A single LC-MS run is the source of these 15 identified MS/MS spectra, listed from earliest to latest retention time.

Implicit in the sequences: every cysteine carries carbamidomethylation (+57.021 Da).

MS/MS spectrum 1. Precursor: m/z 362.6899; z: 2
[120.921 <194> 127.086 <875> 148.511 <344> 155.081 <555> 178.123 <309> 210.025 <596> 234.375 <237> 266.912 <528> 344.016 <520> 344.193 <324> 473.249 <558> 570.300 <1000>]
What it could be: {"GPPPGSGR": "highly likely"}
Intensity explained: 49%; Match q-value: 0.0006; Observed mass: 723.365 Da; Residues whose order the peaks leave open: G1-P2, P4-R8
Ions assigned:
570.30 y6
127.09 a2
473.25 y5
155.08 b2

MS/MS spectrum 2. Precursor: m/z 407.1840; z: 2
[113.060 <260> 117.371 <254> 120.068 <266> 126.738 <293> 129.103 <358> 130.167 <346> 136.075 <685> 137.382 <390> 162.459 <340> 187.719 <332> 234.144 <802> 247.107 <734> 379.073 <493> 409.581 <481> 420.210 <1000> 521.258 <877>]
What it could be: {"EYTGESK": "highly likely"}
Intensity explained: 47%; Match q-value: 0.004; Observed mass: 812.353 Da; Residues whose order the peaks leave open: E1-Y2, G4-E5, S6-K7
Ions assigned:
420.21 y4
521.26 y5
234.14 y2
136.08 Y immonium
129.10 y1-18

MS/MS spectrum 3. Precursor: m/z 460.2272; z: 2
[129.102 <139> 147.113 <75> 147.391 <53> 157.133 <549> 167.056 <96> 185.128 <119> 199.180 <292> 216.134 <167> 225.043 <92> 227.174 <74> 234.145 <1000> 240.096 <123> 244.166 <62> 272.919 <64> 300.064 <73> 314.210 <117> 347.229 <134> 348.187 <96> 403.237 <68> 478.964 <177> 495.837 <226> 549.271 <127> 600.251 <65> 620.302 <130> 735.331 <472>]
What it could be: {"ALDASNNSK": "almost certain"}
Intensity explained: 63%; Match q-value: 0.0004; Observed mass: 918.440 Da; Residues whose order the peaks leave open: A1-L2, S5-N6
Ions assigned:
234.15 y2
157.13 a2
735.33 y7
216.13 y2-18
129.10 y1-18
620.30 y6
549.27 y5
185.13 b2
348.19 y3
147.11 y1

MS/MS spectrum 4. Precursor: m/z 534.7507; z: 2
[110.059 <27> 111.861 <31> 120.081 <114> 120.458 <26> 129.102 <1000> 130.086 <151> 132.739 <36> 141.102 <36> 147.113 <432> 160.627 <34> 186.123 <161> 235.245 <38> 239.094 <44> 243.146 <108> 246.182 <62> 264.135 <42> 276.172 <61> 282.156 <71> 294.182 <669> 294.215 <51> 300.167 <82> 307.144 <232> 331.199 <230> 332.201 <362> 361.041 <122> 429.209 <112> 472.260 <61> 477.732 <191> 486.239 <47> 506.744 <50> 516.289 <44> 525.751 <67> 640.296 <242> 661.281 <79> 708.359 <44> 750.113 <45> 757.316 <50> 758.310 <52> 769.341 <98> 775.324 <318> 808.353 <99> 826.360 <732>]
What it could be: {"GGKGEGSSDFK": "almost certain"}
Intensity explained: 73%; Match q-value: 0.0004; Observed mass: 1067.487 Da; Residues whose order the peaks leave open: G6-D9
Ions assigned:
129.10 y1-18
826.36 y8
294.18 y2
147.11 y1
775.32 b9
640.30 y6
477.73 y9^2
186.12 int. GK
130.09 y1-17
120.08 F immonium
429.21 b5
243.15 b3
808.35 y8-18
769.34 y7
300.17 b4
282.16 b4-18
525.75 precursor-18^2
276.17 y2-18
757.32 b9-18

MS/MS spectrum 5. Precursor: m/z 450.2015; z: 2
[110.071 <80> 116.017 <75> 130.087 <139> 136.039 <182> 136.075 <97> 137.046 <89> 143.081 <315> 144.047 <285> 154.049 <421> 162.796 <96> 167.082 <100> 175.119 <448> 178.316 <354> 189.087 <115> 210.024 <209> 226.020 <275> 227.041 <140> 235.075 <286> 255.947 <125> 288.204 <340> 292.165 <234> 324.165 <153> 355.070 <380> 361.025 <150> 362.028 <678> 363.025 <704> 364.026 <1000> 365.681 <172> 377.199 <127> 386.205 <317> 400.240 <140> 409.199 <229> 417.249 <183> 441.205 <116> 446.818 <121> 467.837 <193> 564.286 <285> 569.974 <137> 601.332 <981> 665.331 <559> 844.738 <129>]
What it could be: {"SM(+15.99)TM(+15.99)EIR": "almost certain"}
Intensity explained: 29%; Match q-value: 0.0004; Observed mass: 898.388 Da; Residues whose order the peaks leave open: S1-M2
Ions assigned:
601.33 y5-64
665.33 y5
175.12 y1
288.20 y2
235.08 b2
564.29 y4
417.25 y3
324.17 y5-18^2

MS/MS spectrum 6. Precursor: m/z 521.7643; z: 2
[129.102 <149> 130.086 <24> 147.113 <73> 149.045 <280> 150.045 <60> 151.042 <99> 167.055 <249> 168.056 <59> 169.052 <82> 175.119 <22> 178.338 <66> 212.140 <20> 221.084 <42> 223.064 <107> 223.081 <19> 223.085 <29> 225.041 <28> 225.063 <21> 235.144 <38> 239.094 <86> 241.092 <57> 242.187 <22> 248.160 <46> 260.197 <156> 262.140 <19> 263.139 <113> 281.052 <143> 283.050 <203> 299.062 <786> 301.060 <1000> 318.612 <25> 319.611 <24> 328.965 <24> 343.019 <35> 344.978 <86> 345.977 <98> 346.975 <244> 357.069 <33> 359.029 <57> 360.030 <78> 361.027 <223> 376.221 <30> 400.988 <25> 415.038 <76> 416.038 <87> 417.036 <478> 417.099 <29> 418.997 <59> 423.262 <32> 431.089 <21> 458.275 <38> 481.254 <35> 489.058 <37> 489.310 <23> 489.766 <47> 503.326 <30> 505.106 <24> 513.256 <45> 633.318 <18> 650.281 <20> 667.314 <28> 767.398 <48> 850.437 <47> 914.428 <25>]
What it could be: {"KM(+15.99)YDIQTK": "highly likely"}
Intensity explained: 10%; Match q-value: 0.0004; Observed mass: 1041.514 Da; Residues whose order the peaks leave open: Y3-D4
Ions assigned:
129.10 y1-18
147.11 y1
767.40 y6
489.77 precursor-64^2
850.44 y7-64
248.16 y2
513.26 precursor-17^2
376.22 y3
667.31 b5
914.43 y7
130.09 y1-17
489.31 y4
650.28 b5-17
212.14 b2-64

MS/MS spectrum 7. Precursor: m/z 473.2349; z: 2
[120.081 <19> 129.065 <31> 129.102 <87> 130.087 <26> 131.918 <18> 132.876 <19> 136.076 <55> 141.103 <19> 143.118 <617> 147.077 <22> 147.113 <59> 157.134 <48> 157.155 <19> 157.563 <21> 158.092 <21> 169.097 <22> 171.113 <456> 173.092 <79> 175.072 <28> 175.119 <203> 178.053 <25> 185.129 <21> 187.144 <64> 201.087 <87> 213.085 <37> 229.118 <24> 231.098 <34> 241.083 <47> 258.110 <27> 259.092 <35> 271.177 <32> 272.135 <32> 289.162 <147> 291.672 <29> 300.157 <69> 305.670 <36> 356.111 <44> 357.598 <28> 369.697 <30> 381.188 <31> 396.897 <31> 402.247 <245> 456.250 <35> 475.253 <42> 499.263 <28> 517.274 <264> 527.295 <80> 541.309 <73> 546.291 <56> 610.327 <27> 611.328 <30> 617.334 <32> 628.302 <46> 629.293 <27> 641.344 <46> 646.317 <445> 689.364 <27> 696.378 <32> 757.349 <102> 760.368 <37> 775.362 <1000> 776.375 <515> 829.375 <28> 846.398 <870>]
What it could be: {"VAEEDLNR": "almost certain"}
Intensity explained: 71%; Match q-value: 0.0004; Observed mass: 944.455 Da; Residues whose order the peaks leave open: none
Ions assigned:
775.36 y6
846.40 y7
143.12 a2
171.11 b2
646.32 y5
517.27 y4
402.25 y3
175.12 y1
289.16 y2
757.35 y6-18
201.09 int. AE
173.09 int. AE-28
300.16 b3
241.08 int. EE-18
628.30 y5-18
259.09 int. EE
231.10 int. EE-28
272.14 y2-17
499.26 y4-18
829.38 y7-17
629.29 y5-17
229.12 int. DL
158.09 y1-17

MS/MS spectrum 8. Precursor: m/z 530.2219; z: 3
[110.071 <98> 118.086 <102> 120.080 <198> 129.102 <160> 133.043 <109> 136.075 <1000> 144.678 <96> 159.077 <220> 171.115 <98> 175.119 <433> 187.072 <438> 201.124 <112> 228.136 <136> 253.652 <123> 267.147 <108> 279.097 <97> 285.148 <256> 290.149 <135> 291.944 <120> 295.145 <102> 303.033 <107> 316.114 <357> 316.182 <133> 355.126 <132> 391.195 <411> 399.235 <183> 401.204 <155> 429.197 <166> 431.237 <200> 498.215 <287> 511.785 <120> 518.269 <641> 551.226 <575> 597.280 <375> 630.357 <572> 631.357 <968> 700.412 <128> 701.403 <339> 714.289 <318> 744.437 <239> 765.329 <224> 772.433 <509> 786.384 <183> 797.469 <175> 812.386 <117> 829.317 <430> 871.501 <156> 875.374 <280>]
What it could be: {"VNHM(+15.99)VYDYCTDR": "almost certain"}
Intensity explained: 35%; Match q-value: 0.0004; Observed mass: 1587.644 Da; Residues whose order the peaks leave open: V1-M4
Ions assigned:
136.08 Y immonium
551.23 y4
175.12 y1
829.32 y6
391.20 y3
597.28 b5
714.29 y5
498.22 b4
875.37 b7
290.15 y2
133.04 C(cam) immonium
110.07 H immonium

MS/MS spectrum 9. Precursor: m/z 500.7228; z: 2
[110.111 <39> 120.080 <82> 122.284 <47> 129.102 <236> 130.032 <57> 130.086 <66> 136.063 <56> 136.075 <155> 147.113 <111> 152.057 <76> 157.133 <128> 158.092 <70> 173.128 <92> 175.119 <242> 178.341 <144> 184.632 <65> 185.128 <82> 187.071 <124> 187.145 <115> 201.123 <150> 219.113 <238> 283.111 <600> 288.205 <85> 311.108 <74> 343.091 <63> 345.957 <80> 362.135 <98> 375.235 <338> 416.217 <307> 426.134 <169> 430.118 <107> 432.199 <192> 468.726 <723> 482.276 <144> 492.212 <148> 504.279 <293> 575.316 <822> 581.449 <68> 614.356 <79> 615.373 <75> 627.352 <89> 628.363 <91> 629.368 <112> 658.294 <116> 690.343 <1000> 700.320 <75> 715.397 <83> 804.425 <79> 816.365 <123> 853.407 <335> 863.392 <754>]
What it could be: {"M(+15.99)YDAESLR": "almost certain"}
Intensity explained: 57%; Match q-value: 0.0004; Observed mass: 999.431 Da; Residues whose order the peaks leave open: none
Ions assigned:
690.34 y6
575.32 y5
468.73 precursor-64^2
283.11 a2
375.24 y3
853.41 y7
504.28 y4
175.12 y1
426.13 b3
136.08 Y immonium
201.12 int. SL
492.21 precursor-17^2
187.07 int. DA
362.14 b3-64
173.13 int. SL-28
288.21 y2
311.11 b2
158.09 y1-17

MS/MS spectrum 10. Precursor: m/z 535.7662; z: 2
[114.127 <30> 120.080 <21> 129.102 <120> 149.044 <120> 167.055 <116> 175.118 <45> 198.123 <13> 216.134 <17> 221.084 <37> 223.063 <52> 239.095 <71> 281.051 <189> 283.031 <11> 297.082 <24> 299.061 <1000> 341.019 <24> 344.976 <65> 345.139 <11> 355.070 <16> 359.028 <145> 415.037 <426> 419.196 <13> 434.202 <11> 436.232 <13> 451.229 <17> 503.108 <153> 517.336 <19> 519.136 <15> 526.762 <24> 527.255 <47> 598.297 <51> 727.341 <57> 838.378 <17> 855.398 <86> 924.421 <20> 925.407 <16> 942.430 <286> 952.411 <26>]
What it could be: {"KSQEFFER": "almost certain"}
Intensity explained: 22%; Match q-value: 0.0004; Observed mass: 1069.518 Da; Residues whose order the peaks leave open: F6-E7
Ions assigned:
942.43 y7
855.40 y6
727.34 y5
598.30 y4
527.26 precursor-17^2
175.12 y1
526.76 precursor-18^2
120.08 F immonium
924.42 y7-18
838.38 y6-17
451.23 y3
216.13 b2
925.41 y7-17
198.12 b2-18
419.20 y6-18^2
345.14 int. SQE
434.20 y3-17

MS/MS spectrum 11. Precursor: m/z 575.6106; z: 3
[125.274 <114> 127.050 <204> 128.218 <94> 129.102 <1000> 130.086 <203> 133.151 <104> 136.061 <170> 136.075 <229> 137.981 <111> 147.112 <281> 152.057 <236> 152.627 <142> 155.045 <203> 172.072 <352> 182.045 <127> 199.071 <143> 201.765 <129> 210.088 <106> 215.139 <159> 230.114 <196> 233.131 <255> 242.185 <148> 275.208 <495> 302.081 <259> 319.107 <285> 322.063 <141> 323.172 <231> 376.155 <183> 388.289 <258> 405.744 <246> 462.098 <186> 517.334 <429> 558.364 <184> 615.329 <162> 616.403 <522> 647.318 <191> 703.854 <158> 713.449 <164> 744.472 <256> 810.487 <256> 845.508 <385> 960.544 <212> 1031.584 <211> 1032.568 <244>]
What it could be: {"GNM(+15.99)IDM(+15.99)ADTQVEIKK": "almost certain"}
Intensity explained: 56%; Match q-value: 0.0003; Observed mass: 1723.810 Da; Residues whose order the peaks leave open: G1-N2, D5-M6, T9-Q10
Ions assigned:
129.10 y1-18
616.40 y5
275.21 y2
517.33 y4
845.51 y7
172.07 b2
319.11 b3
147.11 y1
302.08 b3-17
388.29 y3
960.54 y8
1031.58 y9
130.09 y1-17
155.05 b2-17
230.11 int. TQ
647.32 y11^2
376.16 int. M(+15.99)ID
242.19 int. IK

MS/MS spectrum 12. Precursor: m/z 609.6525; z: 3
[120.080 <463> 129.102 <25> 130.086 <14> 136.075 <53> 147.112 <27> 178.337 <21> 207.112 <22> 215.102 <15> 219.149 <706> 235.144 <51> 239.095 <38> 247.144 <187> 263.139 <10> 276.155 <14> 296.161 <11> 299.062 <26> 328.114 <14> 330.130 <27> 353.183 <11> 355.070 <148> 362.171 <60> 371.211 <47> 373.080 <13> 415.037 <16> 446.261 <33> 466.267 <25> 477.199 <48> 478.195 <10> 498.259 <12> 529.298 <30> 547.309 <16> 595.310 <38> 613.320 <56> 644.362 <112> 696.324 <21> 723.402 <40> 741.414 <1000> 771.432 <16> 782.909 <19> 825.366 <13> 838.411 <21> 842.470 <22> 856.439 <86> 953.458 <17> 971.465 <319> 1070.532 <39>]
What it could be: {"YVDKFNAFANKPDVAK": "highly likely"}
Intensity explained: 19%; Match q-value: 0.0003; Observed mass: 1825.936 Da; Residues whose order the peaks leave open: Y1-V2, D3-A7, N10-K11, P12-A15
Ions assigned:
120.08 F immonium
136.08 Y immonium
235.14 a2
529.30 y5
147.11 y1
129.10 y1-18
842.47 y8
838.41 b7
782.91 y14^2
771.43 y7
130.09 y1-17
263.14 b2

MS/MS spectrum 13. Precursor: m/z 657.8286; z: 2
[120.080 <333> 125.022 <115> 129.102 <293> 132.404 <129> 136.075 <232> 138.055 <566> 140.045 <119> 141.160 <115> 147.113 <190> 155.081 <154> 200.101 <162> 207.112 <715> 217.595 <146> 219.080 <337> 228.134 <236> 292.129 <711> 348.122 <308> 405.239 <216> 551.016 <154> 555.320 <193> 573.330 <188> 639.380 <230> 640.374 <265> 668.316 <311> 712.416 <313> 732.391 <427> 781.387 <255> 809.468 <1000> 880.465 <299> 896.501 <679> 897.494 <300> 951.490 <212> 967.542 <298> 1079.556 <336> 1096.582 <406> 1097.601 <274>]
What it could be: {"AM(+15.99)EASPPPVFPR": "highly likely"}
Intensity explained: 39%; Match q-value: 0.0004; Observed mass: 1313.643 Da; Residues whose order the peaks leave open: A1-M2, P7-R12
Ions assigned:
809.47 y7
896.50 y8
1096.58 y10
219.08 b2
1079.56 y10-17
120.08 F immonium
712.42 y6
348.12 b3
967.54 y9
405.24 y7^2
155.08 b2-64

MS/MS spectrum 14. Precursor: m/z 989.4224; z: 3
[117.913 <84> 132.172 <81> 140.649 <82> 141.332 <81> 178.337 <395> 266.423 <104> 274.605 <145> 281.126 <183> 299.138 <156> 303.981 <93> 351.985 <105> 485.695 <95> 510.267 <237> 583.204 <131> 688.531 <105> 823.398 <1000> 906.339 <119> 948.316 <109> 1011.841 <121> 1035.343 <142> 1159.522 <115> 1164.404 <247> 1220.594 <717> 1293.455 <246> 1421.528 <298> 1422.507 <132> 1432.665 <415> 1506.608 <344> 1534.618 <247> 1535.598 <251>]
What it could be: {"SEERCDEEEEQLPDPNSVPTDFTSR": "highly likely"}
Intensity explained: 64%; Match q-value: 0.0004; Observed mass: 2965.245 Da; Residues whose order the peaks leave open: S1-E7, P13-D14, P15-V18, P19-D21, F22-R25
Ions assigned:
823.40 y7
1220.59 y11
1432.67 y13
1506.61 a12
1421.53 b11
1534.62 b12
1164.40 b9
1293.46 b10
510.27 y4
281.13 int. PNS-18
299.14 int. PNS
906.34 b7

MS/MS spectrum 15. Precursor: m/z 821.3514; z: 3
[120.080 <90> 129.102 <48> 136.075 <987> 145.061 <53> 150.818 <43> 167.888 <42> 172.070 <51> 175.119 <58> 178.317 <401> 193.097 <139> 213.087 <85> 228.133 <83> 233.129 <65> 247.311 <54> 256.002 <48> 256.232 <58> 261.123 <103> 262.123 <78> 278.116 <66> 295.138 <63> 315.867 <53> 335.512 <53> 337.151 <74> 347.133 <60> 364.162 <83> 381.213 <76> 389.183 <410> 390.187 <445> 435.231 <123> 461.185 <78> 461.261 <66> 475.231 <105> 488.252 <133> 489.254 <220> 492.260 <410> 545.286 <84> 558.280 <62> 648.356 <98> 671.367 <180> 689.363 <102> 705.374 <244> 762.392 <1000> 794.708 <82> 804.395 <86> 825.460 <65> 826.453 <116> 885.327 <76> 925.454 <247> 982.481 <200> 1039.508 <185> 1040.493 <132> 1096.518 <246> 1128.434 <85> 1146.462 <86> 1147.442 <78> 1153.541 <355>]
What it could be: {"SGGYGGYGGEFGGYGGGGYGGGVGPYR": "almost certain"}
Intensity explained: 58%; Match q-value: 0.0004; Observed mass: 2461.032 Da; Residues whose order the peaks leave open: S1-G2, G3-E10, F11-G13, G22-V23, P25-Y26
Ions assigned:
762.39 y8
136.08 Y immonium
492.26 y4
1153.54 y13
925.45 y9
1096.52 y12
705.37 y7
982.48 y10
1039.51 y11
435.23 y3
475.23 y4-17
261.12 int. PY
648.36 y6
120.08 F immonium
1146.46 b13
1128.43 b13-18
461.19 b6-18
885.33 b10
278.12 int. GGY
233.13 int. PY-28
347.13 b4-18
175.12 y1
145.06 b2
172.07 int. GGG

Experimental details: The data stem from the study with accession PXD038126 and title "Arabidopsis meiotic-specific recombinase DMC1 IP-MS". The sample was sourced from Arabidopsis thaliana. Sample conditions: treatment: anti-FLAG immunoprecipitation. Proteolytic enzyme: trypsin. The measurements used Orbitrap Fusion Lumos as the mass spectrometer and HCD for fragmentation.